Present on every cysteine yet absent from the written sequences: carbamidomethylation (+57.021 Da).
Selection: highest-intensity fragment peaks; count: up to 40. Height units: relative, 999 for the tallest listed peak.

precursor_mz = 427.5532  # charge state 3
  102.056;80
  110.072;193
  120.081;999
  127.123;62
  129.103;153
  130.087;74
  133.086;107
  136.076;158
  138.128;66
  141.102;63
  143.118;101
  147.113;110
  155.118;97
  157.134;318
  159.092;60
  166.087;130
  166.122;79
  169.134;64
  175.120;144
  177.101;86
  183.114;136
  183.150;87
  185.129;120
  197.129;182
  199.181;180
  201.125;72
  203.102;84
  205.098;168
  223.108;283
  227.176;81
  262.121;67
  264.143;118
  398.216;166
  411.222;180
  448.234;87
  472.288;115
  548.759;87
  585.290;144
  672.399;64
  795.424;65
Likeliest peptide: ALADDPLHSWR
Posterior probability: 99%
Competing matches: n/a
Chemical formula: C57H85N17O17
Precursor error: +5.3 ppm
Intensity explained: 25%
Bond coverage: 5 of 10
Observed mass: 1279.638 Da
Matched peaks:
110.072  imm(H)
157.134  a2
159.092  imm(W)
175.120  y1
185.129  b2
398.216  y6++
448.234  y3
548.759  y9++
585.290  y4
795.424  y6

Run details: Proteins were subjected to digestion with trypsin. Instrument: Q Exactive, HCD.